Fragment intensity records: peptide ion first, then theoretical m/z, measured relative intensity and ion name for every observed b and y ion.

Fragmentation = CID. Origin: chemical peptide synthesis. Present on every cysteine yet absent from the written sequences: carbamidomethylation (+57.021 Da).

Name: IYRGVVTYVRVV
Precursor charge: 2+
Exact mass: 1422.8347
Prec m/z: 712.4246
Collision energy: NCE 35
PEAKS
217.15 = 1% "y2"
277.15 = 2% "b2"
344.71 = 1% "b6++"
368.72 = 1% "y6++"
373.26 = 4% "y3"
395.23 = 1% "b7++"
418.26 = 1% "y7++"
433.26 = 13% "b3"
467.79 = 2% "y8++"
472.32 = 4% "y4"
476.77 = 2% "b8++"
490.28 = 2% "b4"
496.30 = 1% "y9++"
526.30 = 1% "b9++"
574.35 = 8% "y10++"
589.35 = 5% "b5"
604.35 = 100% "b10++"
635.39 = 9% "y5"
653.89 = 16% "b11++"
655.88 = 7% "y11++"
688.41 = 12% "b6"
736.44 = 20% "y6"
789.46 = 9% "b7"
835.50 = 28% "y7"
934.57 = 8% "y8"
952.53 = 18% "b8"
991.59 = 57% "y9"
1051.59 = 14% "b9"
1147.69 = 1% "y10"
1207.69 = 1% "b10"
$$$$

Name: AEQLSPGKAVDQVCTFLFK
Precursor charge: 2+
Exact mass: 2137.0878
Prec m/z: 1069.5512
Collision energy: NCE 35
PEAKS
329.15 = 7% "b3"
407.27 = 8% "y3"
442.23 = 5% "b4"
491.27 = 3% "b10++"
529.26 = 17% "b5"
548.79 = 2% "b11++"
554.33 = 5% "y4"
579.29 = 2% "y9++"
612.81 = 4% "b12++"
626.31 = 3% "b6"
655.38 = 19% "y5"
662.35 = 4% "b13++"
664.34 = 2% "y11++"
683.34 = 4% "b7"
728.39 = 6% "y12++"
742.36 = 3% "b14++"
792.89 = 6% "b15++"
805.42 = 49% "y14++"
811.43 = 7% "b8"
815.41 = 22% "y6"
848.94 = 39% "y15++"
866.42 = 10% "b16++"
882.47 = 19% "b9"
905.48 = 14% "y16++"
914.48 = 49% "y7"
922.96 = 14% "b17++"
969.51 = 36% "y17++"
981.54 = 18% "b10"
996.50 = 11% "b18++"
1042.54 = 95% "y8"
1096.56 = 54% "b11"
1157.57 = 31% "y9"
1224.62 = 10% "b12"
1256.63 = 28% "y10"
1323.69 = 14% "b13"
1327.67 = 48% "y11"
1455.77 = 9% "y12"
1483.72 = 5% "b14"
1512.79 = 13% "y13"
1584.77 = 6% "b15"
1609.84 = 100% "y14"
1696.87 = 14% "y15"
1731.84 = 9% "b16"
1809.96 = 2% "y16"
1844.92 = 7% "b17"
1938.02 = 1% "y17"
1991.99 = 2% "b18"
$$$$

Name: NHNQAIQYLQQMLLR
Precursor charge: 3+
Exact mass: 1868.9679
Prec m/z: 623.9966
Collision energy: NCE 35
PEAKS
175.12 = 1% "y1"
201.15 = 1% "y3++"
252.11 = 1% "b2"
266.67 = 1% "y4++"
283.13 = 3% "b5++"
288.20 = 36% "y2"
330.70 = 5% "y5++"
339.67 = 4% "b6++"
366.15 = 1% "b3"
394.73 = 12% "y6++"
401.29 = 22% "y3"
403.70 = 10% "b7++"
451.27 = 6% "y7++"
485.23 = 33% "b8++"
494.21 = 4% "b4"
532.33 = 31% "y4"
532.80 = 31% "y8++"
541.77 = 61% "b9++"
565.25 = 10% "b5"
605.80 = 53% "b10++"
653.37 = 4% "y10++"
660.39 = 23% "y5"
669.83 = 38% "b11++"
678.33 = 14% "b6"
688.89 = 2% "y11++"
735.35 = 47% "b12++"
788.44 = 44% "y6"
791.89 = 100% "b13++"
806.39 = 11% "b7"
848.44 = 89% "b14++"
878.47 = 2% "y14++"
901.53 = 13% "y7"
969.45 = 11% "b8"
1064.59 = 11% "y8"
1082.54 = 5% "b9"
1192.65 = 2% "y9"
1210.60 = 1% "b10"
$$$$

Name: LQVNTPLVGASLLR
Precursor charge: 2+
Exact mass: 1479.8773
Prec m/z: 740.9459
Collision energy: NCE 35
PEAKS
242.15 = 18% "b2"
288.20 = 2% "y2"
341.22 = 10% "b3"
358.23 = 1% "y7++"
401.29 = 3% "y3"
455.26 = 5% "b4"
463.30 = 1% "y9++"
488.32 = 10% "y4"
513.82 = 1% "y10++"
556.31 = 20% "b5"
559.36 = 4% "y5"
570.84 = 1% "y11++"
616.38 = 47% "y6"
620.37 = 6% "y12++"
653.36 = 1% "b6"
684.40 = 4% "y13++"
715.45 = 12% "y7"
766.45 = 2% "b7"
828.53 = 2% "y8"
865.51 = 13% "b8"
922.54 = 1% "b9"
925.58 = 100% "y9"
993.57 = 4% "b10"
1026.63 = 19% "y10"
1080.60 = 1% "b11"
1140.67 = 34% "y11"
1193.69 = 2% "b12"
1239.74 = 44% "y12"
1306.77 = 3% "b13"
$$$$

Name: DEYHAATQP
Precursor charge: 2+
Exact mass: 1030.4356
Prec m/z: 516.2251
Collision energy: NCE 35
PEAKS
244.13 = 4% "y2"
245.08 = 2% "b2"
273.10 = 1% "b4++"
344.14 = 1% "b6++"
345.18 = 4% "y3"
394.19 = 3% "y7++"
394.66 = 3% "b7++"
416.21 = 1% "y4"
458.69 = 32% "b8++"
458.71 = 32% "y8++"
487.25 = 9% "y5"
545.20 = 1% "b4"
616.24 = 5% "b5"
624.31 = 2% "y6"
687.27 = 9% "b6"
787.37 = 4% "y7"
788.32 = 11% "b7"
916.38 = 100% "b8"
916.42 = 100% "y8"
$$$$

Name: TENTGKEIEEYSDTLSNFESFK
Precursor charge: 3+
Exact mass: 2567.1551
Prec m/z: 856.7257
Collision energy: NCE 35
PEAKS
294.18 = 12% "y2"
316.16 = 3% "b6++"
329.17 = 7% "y5++"
345.14 = 10% "b3"
381.21 = 32% "y3"
386.19 = 7% "y6++"
437.22 = 6% "b8++"
486.25 = 12% "y8++"
501.74 = 9% "b9++"
503.21 = 10% "b5"
510.26 = 36% "y4"
536.77 = 11% "y9++"
566.26 = 20% "b10++"
594.28 = 21% "y10++"
631.30 = 21% "b6"
647.79 = 13% "b11++"
657.32 = 36% "y5"
691.31 = 37% "b12++"
719.33 = 15% "y12++"
748.82 = 38% "b13++"
760.35 = 21% "b7"
771.37 = 100% "y6"
783.85 = 42% "y13++"
799.35 = 100% "b14++"
848.37 = 44% "y14++"
858.40 = 2% "y7"
873.43 = 15% "b8"
899.40 = 41% "b16++"
956.43 = 29% "b17++"
969.44 = 23% "y16++"
971.48 = 64% "y8"
1002.47 = 32% "b9"
1029.96 = 26% "b18++"
1033.48 = 6% "y17++"
1061.99 = 11% "y18++"
1072.53 = 34% "y9"
1094.48 = 64% "b19++"
1112.52 = 27% "y19++"
1131.52 = 35% "b10"
1138.00 = 29% "b20++"
1169.54 = 40% "y20++"
1187.56 = 17% "y10"
1211.53 = 42% "b21++"
1274.59 = 12% "y11"
1294.58 = 12% "b11"
1381.61 = 10% "b12"
1437.65 = 10% "y12"
1496.64 = 4% "b13"
1566.70 = 8% "y13"
$$$$

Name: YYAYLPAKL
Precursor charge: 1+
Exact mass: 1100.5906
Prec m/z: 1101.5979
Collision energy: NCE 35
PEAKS
327.13 = 3% "b2"
331.23 = 1% "y3"
398.17 = 17% "b3"
428.29 = 100% "y4"
541.37 = 19% "y5"
561.23 = 7% "b4"
674.32 = 17% "b5"
704.43 = 14% "y6"
771.37 = 4% "b6"
775.47 = 8% "y7"
842.41 = 9% "b7"
938.53 = 1% "y8"
970.50 = 8% "b8"
$$$$

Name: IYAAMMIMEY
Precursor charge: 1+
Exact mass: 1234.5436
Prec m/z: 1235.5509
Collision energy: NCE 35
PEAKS
348.19 = 1% "b3"
419.23 = 1% "b4"
442.16 = 1% "y3"
550.27 = 7% "b5"
555.25 = 1% "y4"
681.31 = 34% "b6"
686.29 = 4% "y5"
794.39 = 53% "b7"
817.33 = 2% "y6"
888.37 = 2% "y7"
925.43 = 37% "b8"
959.40 = 2% "y8"
1054.48 = 100% "b9"
1122.47 = 1% "y9"
$$$$

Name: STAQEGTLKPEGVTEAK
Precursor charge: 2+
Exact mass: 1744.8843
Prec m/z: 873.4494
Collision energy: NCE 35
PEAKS
260.12 = 1% "b3"
347.19 = 2% "y3"
388.18 = 2% "b4"
415.72 = 1% "y8++"
448.24 = 7% "y4"
458.74 = 1% "b9++"
507.27 = 1% "b10++"
517.23 = 4% "b5"
536.31 = 1% "y10++"
547.31 = 2% "y5"
574.25 = 2% "b6"
600.30 = 2% "b12++"
604.33 = 14% "y6"
615.34 = 5% "y12++"
675.29 = 5% "b7"
679.86 = 6% "y13++"
700.36 = 1% "b14++"
733.37 = 1% "y7"
743.89 = 5% "y14++"
764.88 = 3% "b15++"
779.41 = 17% "y15++"
788.38 = 12% "b8"
830.43 = 100% "y8"
916.47 = 3% "b9"
958.52 = 40% "y9"
1013.53 = 1% "b10"
1071.60 = 20% "y10"
1142.57 = 8% "b11"
1172.65 = 7% "y11"
1199.59 = 1% "b12"
1229.67 = 36% "y12"
1298.66 = 7% "b13"
1358.72 = 10% "y13"
1399.71 = 4% "b14"
1486.77 = 2% "y14"
1528.75 = 14% "b15"
1557.81 = 1% "y15"
1599.79 = 9% "b16"
$$$$

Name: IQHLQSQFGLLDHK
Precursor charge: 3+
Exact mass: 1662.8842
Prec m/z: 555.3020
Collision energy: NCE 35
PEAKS
242.15 = 9% "b2"
256.64 = 1% "y4++"
284.17 = 6% "y2"
310.68 = 1% "b5++"
313.19 = 1% "y5++"
341.70 = 3% "y6++"
354.20 = 2% "b6++"
379.21 = 7% "b3"
399.20 = 3% "y3"
415.23 = 7% "y7++"
418.22 = 4% "b7++"
479.26 = 18% "y8++"
491.76 = 4% "b8++"
492.29 = 4% "b4"
512.28 = 23% "y4"
520.27 = 3% "b9++"
522.78 = 7% "y9++"
576.81 = 4% "b10++"
586.81 = 4% "y10++"
620.35 = 5% "b5"
625.37 = 5% "y5"
633.35 = 1% "b11++"
643.35 = 14% "y11++"
682.39 = 24% "y6"
690.87 = 2% "b12++"
707.38 = 2% "b6"
711.88 = 100% "y12++"
759.40 = 9% "b13++"
775.91 = 33% "y13++"
829.46 = 13% "y7"
835.44 = 6% "b7"
957.52 = 1% "y8"
982.51 = 2% "b8"
1039.53 = 2% "b9"
1044.55 = 2% "y9"
1152.62 = 1% "b10"
1172.61 = 1% "y10"
1380.73 = 1% "b12"
1422.75 = 1% "y12"
$$$$

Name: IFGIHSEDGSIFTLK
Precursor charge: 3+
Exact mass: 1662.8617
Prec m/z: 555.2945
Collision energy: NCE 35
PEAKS
254.66 = 1% "y4++"
260.20 = 1% "y2"
261.16 = 7% "b2"
284.67 = 1% "b5++"
311.20 = 1% "y5++"
318.18 = 1% "b3"
328.18 = 1% "b6++"
354.72 = 1% "y6++"
361.24 = 1% "y3"
392.70 = 1% "b7++"
431.27 = 1% "b4"
440.74 = 1% "y8++"
450.22 = 2% "b8++"
478.73 = 1% "b9++"
508.31 = 5% "y4"
522.24 = 1% "b10++"
568.32 = 1% "b5"
578.79 = 1% "b11++"
617.31 = 2% "y11++"
621.40 = 2% "y5"
652.32 = 1% "b12++"
655.36 = 1% "b6"
673.85 = 1% "y12++"
702.36 = 100% "y13++"
702.84 = 100% "b13++"
708.43 = 1% "y6"
759.39 = 1% "b14++"
765.45 = 2% "y7"
775.90 = 41% "y14++"
784.40 = 1% "b7"
880.48 = 1% "y8"
899.43 = 1% "b8"
956.45 = 1% "b9"
1009.52 = 1% "y9"
1043.48 = 1% "b10"
1096.55 = 1% "y10"
1156.56 = 1% "b11"
1303.63 = 1% "b12"
1404.68 = 1% "b13"
$$$$